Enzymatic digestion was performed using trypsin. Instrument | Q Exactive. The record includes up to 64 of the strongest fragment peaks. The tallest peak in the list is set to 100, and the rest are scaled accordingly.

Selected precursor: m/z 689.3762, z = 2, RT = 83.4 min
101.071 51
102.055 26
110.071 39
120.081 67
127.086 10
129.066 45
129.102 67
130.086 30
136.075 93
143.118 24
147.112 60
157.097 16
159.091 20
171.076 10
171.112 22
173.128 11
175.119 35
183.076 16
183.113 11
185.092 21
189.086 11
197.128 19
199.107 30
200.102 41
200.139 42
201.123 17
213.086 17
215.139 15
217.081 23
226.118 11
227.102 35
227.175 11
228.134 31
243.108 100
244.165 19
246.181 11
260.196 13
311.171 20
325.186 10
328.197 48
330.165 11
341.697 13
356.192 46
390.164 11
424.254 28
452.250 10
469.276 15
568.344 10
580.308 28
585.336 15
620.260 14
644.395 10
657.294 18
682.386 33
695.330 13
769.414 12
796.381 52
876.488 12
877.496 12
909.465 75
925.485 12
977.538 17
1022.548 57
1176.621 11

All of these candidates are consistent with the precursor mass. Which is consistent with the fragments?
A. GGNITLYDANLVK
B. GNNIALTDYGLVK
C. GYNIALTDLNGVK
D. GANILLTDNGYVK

D. b and y ions that find a matching peak: 2 for A, 2 for B, 2 for C and 11 for D.

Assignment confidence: fairly high
Peak labels: {"y1": 147.11, "y2": 246.18, "y5": 580.31, "y6": 695.33, "y7": 796.38, "y8": 909.47, "y9": 1022.55, "b2": 129.07, "b3": 243.11, "b4": 356.19, "b5": 469.28, "y1-H2O": 129.10, "y1-NH3": 130.09, "b5-NH3": 452.25, "a2": 101.07, "a4": 328.20, "internal-LTD": 330.17, "Imm-Y": 136.08}